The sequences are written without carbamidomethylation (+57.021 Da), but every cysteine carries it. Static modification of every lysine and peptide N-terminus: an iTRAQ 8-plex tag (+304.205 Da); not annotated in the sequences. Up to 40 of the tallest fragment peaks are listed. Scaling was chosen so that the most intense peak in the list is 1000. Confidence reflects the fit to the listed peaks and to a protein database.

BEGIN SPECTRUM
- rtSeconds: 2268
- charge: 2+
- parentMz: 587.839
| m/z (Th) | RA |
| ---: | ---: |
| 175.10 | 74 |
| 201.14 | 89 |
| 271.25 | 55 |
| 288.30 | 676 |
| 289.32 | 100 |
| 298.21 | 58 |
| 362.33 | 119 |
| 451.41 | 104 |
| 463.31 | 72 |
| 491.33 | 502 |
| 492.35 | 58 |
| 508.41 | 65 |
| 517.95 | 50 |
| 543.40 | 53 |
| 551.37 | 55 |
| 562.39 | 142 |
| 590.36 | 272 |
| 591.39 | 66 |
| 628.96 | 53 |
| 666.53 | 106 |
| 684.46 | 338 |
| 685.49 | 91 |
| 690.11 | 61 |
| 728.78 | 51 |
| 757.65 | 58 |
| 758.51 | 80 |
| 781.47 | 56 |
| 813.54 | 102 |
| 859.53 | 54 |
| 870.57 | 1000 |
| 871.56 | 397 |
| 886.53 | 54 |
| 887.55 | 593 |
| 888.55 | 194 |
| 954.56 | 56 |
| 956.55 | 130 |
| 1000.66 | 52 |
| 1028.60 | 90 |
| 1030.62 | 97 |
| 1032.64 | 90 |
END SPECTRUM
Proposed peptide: GEVPAELR (0.99)
Modified residues: only the fixed ones
Molecular formula: C44[13C]7H87N14[15N]O16
Calculated mass: 1173.6660 Da
Cleavages seen: 6 of 7
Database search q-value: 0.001
Neutral mass: 1173.663 Da
Residues whose order the peaks leave open: P4-A5
Labelled peaks: 175.10 (y(1)+), 271.25 (y(2)-NH3+), 288.30 (y(2)+), 362.33 (b(1)+), 463.31 (a(2)+), 491.33 (b(2)+), 492.35 (b(2)+ 13C), 562.39 (a(3)+), 590.36 (b(3)+), 591.39 (b(3)+ 13C), 666.53 (y(6)-H2O+), 684.46 (y(6)+), 685.49 (y(6)+ 13C), 758.51 (b(5)+), 813.54 (y(7)+), 859.53 (a(6)+), 887.55 (b(6)+), 888.55 (b(6)+ 13C), 1000.66 (b(7)+)

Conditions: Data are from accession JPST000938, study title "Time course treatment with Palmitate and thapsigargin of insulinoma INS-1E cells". The sample under study is from Rattus rattus. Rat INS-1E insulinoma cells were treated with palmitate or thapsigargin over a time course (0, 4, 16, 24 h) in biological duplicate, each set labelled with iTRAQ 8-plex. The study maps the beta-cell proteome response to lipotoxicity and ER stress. Sample details: material: INS-1E insulinoma cells; strain: INS-1E. The protease here was trypsin. Spectra from LTQ Orbitrap Velos, fragmentation method CID. Expect fragment mass errors of up to 0.5 m/z.